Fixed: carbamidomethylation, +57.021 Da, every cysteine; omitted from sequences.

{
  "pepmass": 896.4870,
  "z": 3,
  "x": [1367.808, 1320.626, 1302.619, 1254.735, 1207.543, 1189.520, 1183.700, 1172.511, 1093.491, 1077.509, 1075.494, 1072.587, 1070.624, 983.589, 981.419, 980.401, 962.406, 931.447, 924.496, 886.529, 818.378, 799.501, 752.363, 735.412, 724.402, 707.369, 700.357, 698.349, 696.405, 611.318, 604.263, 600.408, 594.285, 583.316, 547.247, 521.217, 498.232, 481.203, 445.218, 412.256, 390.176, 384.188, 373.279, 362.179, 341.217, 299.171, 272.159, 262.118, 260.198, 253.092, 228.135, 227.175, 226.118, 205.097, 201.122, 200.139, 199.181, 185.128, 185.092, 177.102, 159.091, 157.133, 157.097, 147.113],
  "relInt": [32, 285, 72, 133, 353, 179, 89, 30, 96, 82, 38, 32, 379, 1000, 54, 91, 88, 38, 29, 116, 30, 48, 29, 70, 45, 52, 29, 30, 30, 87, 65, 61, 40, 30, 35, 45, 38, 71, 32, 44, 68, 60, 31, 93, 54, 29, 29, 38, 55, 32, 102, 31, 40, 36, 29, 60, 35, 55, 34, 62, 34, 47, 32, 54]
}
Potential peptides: {"GFGGAMTDATALNILALSPSAQNLLLK": 0.99}
Intensity explained: 83% | Bonds covered: 18 of 26 | Taxon: Cricetulus griseus
Assignments: y1 147.113, y2 260.198, y3 373.279, y5 600.408, y7 799.501, y8 886.529, y9 983.589, y10 1070.624, y11 1183.700, y12 1254.735, y13 1367.808, b2 205.097, b3 262.118, b5 390.176, b6 521.217, b11 980.401, b12 1093.491, b13 1207.543, b14 1320.626, b7-H2O 604.263, b11-H2O 962.406, b12-H2O 1075.494, b13-H2O 1189.520, b14-H2O 1302.619, a2 177.102, a5 362.179, internal SP-CO 157.097, internal AL-CO 157.133, internal SP 185.092, internal AL 185.128, internal IL-CO 199.181, internal LN-CO 200.139, internal LS 201.122, internal IL 227.175, internal LN 228.135, internal ALS 272.159, internal ALN 299.171, internal LNI 341.217, internal PSAQ 384.188, internal ALNI 412.256, internal PSAQN 498.232, internal PSAQNL 611.318

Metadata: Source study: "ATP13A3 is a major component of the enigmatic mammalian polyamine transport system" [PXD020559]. The sample was taken from Cricetulus griseus. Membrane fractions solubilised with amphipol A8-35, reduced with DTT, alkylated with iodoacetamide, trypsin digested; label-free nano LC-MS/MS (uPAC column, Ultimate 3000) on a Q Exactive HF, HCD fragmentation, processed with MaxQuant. Conditions of this sample: strain: CHO cells; material: cells; extract: membrane fraction. enzyme=trypsin. What were the spectra measured on? Q Exactive HF. The peak lists were processed by MaxQuant, which moves fragments of known charge to their 1+ m/z.